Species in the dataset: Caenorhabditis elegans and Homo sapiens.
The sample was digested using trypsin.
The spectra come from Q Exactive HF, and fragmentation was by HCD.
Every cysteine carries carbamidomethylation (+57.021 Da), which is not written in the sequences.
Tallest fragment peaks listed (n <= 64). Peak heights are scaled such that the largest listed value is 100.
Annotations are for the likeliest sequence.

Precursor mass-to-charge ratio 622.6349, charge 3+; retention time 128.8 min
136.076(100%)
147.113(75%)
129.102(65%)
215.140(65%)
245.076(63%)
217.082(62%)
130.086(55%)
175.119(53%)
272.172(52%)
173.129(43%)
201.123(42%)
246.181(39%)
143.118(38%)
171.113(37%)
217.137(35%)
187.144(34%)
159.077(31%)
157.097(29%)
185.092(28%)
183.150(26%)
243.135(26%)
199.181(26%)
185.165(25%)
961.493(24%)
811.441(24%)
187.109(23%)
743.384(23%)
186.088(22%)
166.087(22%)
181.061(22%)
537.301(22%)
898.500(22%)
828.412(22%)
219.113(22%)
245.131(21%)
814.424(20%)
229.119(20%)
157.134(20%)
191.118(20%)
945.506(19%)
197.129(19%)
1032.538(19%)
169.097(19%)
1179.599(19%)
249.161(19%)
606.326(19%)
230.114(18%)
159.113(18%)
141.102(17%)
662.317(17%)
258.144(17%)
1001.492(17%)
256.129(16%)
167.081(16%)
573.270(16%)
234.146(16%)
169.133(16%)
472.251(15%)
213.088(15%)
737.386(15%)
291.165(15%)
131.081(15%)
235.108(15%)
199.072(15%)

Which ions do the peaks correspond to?
147.113 [y1], 234.146 [y2], 291.165 [y3], 606.326 [y6], 743.384 [y7], 814.424 [y8], 961.493 [y9], 1032.538 [y10], 1179.599 [y11], 129.102 [y1-H2O], 130.086 [y1-NH3], 472.251 [y9-H2O(2+)]

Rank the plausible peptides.
GDPSAASTFAFAHAMIGSK
Confidence: 99%

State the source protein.
FIS1-related protein fis-2 (fis-2, Q6AHP8, Caenorhabditis elegans), residues 30 to 48.

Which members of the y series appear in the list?
y1, y2, y3, y6, y7, y8, y9, y10 and y11.